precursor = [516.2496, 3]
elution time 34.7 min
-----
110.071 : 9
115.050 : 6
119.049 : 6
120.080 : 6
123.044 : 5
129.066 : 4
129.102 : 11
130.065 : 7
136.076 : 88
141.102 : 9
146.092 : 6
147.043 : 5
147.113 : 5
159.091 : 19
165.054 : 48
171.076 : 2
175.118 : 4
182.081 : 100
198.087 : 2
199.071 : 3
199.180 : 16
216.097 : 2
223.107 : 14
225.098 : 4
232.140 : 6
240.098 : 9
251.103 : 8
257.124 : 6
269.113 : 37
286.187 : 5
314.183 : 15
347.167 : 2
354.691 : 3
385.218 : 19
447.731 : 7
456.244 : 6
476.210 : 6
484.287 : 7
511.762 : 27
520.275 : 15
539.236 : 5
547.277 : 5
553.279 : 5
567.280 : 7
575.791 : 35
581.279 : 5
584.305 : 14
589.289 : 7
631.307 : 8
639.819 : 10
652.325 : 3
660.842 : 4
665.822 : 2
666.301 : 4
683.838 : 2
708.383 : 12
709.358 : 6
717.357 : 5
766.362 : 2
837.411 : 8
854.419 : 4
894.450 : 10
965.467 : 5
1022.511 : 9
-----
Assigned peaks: 182.08 = y1, 269.11 = y2, 314.18 = b2, 385.22 = b3, 484.29 = b4, 708.38 = b6, 354.69 = b6 2+, 894.45 = b7, 447.73 = b7 2+, 1022.51 = b8, 511.76 = b8 2+, 575.79 = b9 2+, 639.82 = b10 2+, 251.10 = y2-H2O, 567.28 = b9-NH3 2+, 631.31 = b10-NH3 2+, 286.19 = a2, 198.09 = internal QS-H2O, 216.10 = internal QS, 225.10 = internal SH, 257.12 = internal QQ, 539.24 = internal SHWQ, 110.07 = Imm-H, 136.08 = Imm-Y, 159.09 = Imm-W
Top hit: K[GG]AAVSHWQQQSY (secure, 99%)
Molecular formula: C68H99N21O21
Calculated mass: 1545.7324 Da
Error: -3.5 ppm
Cleavages seen: 9 of 11
Protein match: Catenin beta-1 (Ctnnb1, Q02248)
Protein positions: 19-30
Organism: Mus musculus
Peptide ends: one end was not made by the enzyme
Residues the ladder does not order: K1-A2, S5-H6

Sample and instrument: The sample comes from Mus musculus. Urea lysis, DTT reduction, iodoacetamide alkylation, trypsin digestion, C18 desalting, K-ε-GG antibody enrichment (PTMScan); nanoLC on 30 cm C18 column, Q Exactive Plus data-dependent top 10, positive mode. Sample details: material: macrophages; treatment: lipopolysaccharide; extract: K-ε-GG ubiquitin remnant peptide enrichment. Enzyme used for proteolysis: trypsin. Precursor fragmentation: HCD.